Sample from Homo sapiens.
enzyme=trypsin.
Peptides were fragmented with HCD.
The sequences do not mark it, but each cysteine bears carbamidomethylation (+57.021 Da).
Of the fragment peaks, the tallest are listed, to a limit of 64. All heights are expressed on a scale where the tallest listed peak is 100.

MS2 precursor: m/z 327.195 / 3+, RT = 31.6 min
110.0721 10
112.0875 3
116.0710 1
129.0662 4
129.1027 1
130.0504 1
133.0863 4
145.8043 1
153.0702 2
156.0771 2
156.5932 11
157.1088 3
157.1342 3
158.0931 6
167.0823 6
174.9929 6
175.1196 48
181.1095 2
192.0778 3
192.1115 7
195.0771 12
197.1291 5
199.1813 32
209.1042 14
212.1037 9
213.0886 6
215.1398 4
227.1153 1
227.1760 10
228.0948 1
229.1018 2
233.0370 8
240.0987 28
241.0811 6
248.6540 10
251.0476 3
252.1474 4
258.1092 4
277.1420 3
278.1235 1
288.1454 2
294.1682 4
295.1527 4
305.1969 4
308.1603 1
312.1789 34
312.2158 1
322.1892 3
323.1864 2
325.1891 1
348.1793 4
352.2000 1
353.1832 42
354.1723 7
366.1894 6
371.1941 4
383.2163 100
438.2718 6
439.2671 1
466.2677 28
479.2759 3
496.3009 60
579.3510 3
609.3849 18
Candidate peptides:
1. QEILLAHR	firm
Elemental formula: C43H74N14O12 | Cleavages seen: 6 of 7 | Precursor neutral mass: 978.563 Da
Peak labels: imm H (110.07) | imm R-NH3 (112.09) | y_2(2+) (156.59) | y_1-H2O (157.11) | y_1-NH3 (158.09) | y_1 (175.12) | int AH-CO (181.11) | y_3(2+) (192.11) | int IL-CO (199.18) | int AH (209.10) | int IL (227.18) | b_2-H2O (240.10) | b_2-NH3 (241.08) | y_4(2+) (248.65) | b_2 (258.11) | y_2-H2O (294.17) | y_2-NH3 (295.15) | y_5(2+) (305.20) | y_2 (312.18) | int LAH (322.19) | b_3-H2O (353.18) | y_3-NH3 (366.19) | b_3 (371.19) | y_3 (383.22) | b_4-H2O (466.27) | y_4-NH3 (479.28) | y_4 (496.30) | b_5-H2O (579.35) | y_5 (609.38)